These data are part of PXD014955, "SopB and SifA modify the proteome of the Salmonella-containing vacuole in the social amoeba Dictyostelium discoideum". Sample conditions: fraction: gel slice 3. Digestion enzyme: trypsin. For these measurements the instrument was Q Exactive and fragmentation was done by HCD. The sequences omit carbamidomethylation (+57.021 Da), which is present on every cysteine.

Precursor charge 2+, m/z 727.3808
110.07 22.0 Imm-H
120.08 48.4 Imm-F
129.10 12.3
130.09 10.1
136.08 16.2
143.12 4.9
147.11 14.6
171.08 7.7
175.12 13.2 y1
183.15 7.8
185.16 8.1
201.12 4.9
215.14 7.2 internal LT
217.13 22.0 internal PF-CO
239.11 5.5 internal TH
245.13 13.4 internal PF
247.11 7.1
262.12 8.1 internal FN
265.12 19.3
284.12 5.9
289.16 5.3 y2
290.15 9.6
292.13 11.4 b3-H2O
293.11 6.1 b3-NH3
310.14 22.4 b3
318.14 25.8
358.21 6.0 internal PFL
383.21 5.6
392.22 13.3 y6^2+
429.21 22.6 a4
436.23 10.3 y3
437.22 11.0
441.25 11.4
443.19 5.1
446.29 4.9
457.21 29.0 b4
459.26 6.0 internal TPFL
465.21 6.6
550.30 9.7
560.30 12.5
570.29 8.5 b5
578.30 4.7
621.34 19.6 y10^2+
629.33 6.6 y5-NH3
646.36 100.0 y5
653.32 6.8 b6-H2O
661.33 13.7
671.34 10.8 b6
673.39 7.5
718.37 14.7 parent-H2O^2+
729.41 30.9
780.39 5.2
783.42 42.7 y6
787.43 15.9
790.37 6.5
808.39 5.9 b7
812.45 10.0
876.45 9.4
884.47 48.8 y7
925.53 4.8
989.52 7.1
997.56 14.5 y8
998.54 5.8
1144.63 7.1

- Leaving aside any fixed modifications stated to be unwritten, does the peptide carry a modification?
  Yep: cyclisation to pyroglutamate on the N-terminus.

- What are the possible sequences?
  1) (-17.03)-QTPFLTHPIFNR | 99%

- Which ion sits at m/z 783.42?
  mz=783.42; ion=y6; description=the last 6 residues (HPIFNR), charge 1+